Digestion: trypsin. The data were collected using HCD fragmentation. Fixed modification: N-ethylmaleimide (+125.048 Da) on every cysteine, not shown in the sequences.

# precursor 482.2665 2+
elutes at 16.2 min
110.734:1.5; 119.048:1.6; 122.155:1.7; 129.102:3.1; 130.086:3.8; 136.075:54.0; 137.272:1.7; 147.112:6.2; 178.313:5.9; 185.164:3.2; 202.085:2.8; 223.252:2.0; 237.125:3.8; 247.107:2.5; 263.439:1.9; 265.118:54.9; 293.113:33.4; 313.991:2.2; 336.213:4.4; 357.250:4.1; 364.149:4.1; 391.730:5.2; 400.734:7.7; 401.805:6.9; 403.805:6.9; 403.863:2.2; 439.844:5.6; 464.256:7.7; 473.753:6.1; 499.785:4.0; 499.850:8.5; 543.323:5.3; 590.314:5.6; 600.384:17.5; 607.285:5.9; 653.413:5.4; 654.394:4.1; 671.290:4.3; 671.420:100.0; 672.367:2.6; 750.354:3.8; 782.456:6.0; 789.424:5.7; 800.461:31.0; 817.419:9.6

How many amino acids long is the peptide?
It contains 8 residues.

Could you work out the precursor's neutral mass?
962.518 Da. Working: subtract the proton mass 1.00728 from the m/z, then multiply by 2.

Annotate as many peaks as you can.
147.112 y1+, 357.250 y3+, 600.384 y5+, 671.420 y6+, 336.213 y6++, 800.461 y7+, 400.734 y7++, 293.113 b2+, 364.149 b3+, 607.285 b5+, 817.419 b7+, 129.102 y1-H2O+, 130.086 y1-NH3+, 653.413 y6-H2O+, 654.394 y6-NH3+, 782.456 y7-H2O+, 391.730 y7-H2O++, 265.118 a2+, 789.424 a7+, 473.753 prec-NH3++, 136.075 immonium Y

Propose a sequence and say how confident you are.
1. YEASRPLK (confidence 0.99)

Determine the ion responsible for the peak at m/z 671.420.
m/z 671.420 is due to y6+, that is, the last 6 residues (ASRPLK), charge 1+.